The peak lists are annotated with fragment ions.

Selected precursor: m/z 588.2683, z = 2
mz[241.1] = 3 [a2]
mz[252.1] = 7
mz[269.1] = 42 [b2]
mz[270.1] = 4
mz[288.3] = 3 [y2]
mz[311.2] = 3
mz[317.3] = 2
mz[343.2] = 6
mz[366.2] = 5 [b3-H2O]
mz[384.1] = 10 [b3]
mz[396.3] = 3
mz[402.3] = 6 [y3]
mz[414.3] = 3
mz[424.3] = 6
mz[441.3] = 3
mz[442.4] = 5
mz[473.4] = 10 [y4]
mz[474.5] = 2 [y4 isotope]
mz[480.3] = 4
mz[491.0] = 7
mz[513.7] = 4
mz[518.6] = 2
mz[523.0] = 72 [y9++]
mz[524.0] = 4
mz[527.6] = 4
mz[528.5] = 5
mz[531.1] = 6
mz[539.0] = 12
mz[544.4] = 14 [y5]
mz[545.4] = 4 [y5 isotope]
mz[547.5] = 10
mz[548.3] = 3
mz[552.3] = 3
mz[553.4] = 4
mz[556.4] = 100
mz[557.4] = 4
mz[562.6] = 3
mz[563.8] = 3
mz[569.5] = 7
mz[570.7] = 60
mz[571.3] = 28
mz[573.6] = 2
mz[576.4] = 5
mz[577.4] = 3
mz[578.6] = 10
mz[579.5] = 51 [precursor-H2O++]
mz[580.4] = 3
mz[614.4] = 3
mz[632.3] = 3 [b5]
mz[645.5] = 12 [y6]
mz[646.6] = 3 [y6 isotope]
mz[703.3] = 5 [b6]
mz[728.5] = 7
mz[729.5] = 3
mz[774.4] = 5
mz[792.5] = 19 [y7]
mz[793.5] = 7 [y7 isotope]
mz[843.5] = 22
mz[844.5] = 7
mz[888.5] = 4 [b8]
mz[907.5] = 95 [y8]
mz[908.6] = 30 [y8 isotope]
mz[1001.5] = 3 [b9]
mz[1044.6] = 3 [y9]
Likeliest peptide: MHDM[Oxidation]TAANLR
Confidence: firm, 99%
Not ruled out: n/a
Precursor mass error: -0.2 ppm
Explained intensity: 52%
Bonds covered: 9 of 9

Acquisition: Sample details: run type: fraction series; organism: Methanosaeta and Candidatus Velamenicoccus archaeovorus (enrichment culture); material: cells; medium: methanogenic medium with limonene as carbon source; fraction: gel slice 10. Proteins were digested with trypsin. How were the spectra acquired? On LTQ Orbitrap Velos, using CID. MS2 resolution: low (0.5 m/z tolerance).